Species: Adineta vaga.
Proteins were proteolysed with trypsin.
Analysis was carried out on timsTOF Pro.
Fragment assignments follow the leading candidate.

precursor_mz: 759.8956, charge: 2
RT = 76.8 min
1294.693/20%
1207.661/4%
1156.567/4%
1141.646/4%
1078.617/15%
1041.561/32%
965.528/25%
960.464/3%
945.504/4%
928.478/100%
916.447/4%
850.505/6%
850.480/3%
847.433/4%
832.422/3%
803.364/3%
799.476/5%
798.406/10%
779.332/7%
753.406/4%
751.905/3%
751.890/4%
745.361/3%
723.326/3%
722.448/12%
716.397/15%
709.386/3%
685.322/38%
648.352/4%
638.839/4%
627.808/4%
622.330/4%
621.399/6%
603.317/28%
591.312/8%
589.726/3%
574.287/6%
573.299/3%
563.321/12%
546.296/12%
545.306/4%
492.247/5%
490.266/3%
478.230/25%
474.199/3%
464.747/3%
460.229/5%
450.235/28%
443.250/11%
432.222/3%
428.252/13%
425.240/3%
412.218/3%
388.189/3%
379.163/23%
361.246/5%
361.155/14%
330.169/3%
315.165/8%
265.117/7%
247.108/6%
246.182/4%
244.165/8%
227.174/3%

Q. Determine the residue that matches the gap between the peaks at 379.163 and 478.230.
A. Delta = 99.067; match: valine (V) (residue mass 99.068).

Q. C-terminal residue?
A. K, that is, lysine.

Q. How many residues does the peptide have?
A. 13 residues.

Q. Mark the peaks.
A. y2 = 244.165, y5 = 603.317, y6 = 716.397, y8 = 928.478, y8(2+) = 464.747, y9 = 1041.561, b2 = 265.117, b3 = 379.163, b4 = 478.230, b5 = 591.312, b2-H2O = 247.108, b3-H2O = 361.155, b5-H2O = 573.299, b5-NH3 = 574.287, a4 = 450.235, a5 = 563.321, int. TNV = 315.165, int. VLPD = 425.240, int. TNVL = 428.252, int. PDLPFD = 685.322

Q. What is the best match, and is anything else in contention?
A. YTNVLPDLPFDPK
P(correct): 0.99